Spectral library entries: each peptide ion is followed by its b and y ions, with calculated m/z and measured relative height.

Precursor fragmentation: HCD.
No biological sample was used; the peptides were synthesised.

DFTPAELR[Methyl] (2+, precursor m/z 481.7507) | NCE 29
    [189.13, 7] y1
    [263.10, 38] b2
    [300.18, 45] y5++
    [302.22, 13] y2
    [350.70, 8] y6++
    [364.15, 10] b3
    [431.26, 7] y3
    [502.30, 18] y4
    [599.35, 100] y5
    [700.40, 19] y6

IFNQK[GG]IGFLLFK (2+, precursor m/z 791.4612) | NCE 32
    [147.11, 33] y1
    [261.16, 47] b2
    [294.18, 79] y2
    [375.20, 14] b3
    [407.27, 29] y3
    [604.36, 23] y9++
    [661.39, 26] y10++
    [667.42, 15] y5
    [724.44, 100] y6
    [734.92, 15] y11++
    [745.40, 24] b5
    [837.52, 83] y7
    [858.48, 20] b6
    [1079.66, 68] y8
    [1207.72, 27] y9
    [1321.76, 37] y10

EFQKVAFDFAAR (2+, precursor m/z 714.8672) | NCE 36
    [175.12, 17] y1
    [246.16, 4] y2
    [277.12, 6] b2
    [317.19, 5] y3
    [405.18, 11] b3
    [464.26, 58] y4
    [512.78, 4] y9++
    [533.27, 2] b4
    [579.29, 13] y5
    [632.34, 7] b5
    [703.38, 2] b6
    [726.36, 27] y6
    [797.39, 100] y7
    [896.46, 85] y8
    [1024.56, 37] y9
    [1152.62, 8] y10

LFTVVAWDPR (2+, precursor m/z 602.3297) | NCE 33
    [175.12, 4] y1
    [261.16, 13] b2
    [272.17, 100] y2
    [362.21, 9] b3
    [461.28, 2] b4
    [573.28, 4] y4
    [644.32, 13] y5
    [743.38, 18] y6
    [842.45, 6] y7
    [943.50, 14] y8
    [1090.57, 2] y9

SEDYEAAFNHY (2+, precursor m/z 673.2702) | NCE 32
    [182.08, 6] y1
    [217.08, 76] b2
    [319.14, 65] y2
    [332.11, 100] b3
    [433.18, 34] y3
    [580.25, 26] y4
    [651.29, 45] y5
    [722.33, 64] y6
    [851.37, 45] y7
    [1014.43, 24] y8
    [1129.46, 35] y9

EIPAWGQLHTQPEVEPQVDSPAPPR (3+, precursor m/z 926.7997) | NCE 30
    [175.12, 2] y1
    [243.13, 9] b2
    [369.22, 16] y3
    [532.28, 39] y10++
    [537.31, 21] y5
    [597.30, 1] b5
    [624.35, 52] y6
    [739.37, 27] y7
    [759.38, 8] y14++
    [838.44, 25] y8
    [942.47, 4] y17++
    [966.50, 10] y9
    [1020.51, 12] b18++
    [1063.55, 100] y10
    [1091.55, 11] y20++
    [1184.59, 11] y21++
    [1192.60, 19] y11
    [1220.11, 6] y22++
    [1261.63, 2] b11
    [1268.63, 22] y23++
    [1291.66, 9] y12
    [1517.76, 19] y14
    [1645.82, 3] y15
    [1746.87, 2] y16

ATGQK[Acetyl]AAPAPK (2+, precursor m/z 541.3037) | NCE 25
    [147.11, 6] y1
    [173.09, 31] b2
    [242.15, 1] y5++
    [244.17, 100] y2
    [315.20, 10] y3
    [358.17, 14] b4
    [362.72, 6] y7++
    [412.26, 90] y4
    [426.75, 16] y8++
    [455.26, 78] y9++
    [468.25, 2] b10++
    [483.29, 51] y5
    [505.79, 38] y10++
    [528.28, 27] b5
    [554.33, 69] y6
    [599.31, 22] b6
    [670.35, 34] b7
    [724.44, 54] y7
    [767.40, 7] b8
    [838.44, 45] b9
    [852.49, 6] y8
    [909.52, 58] y9
    [935.49, 1] b10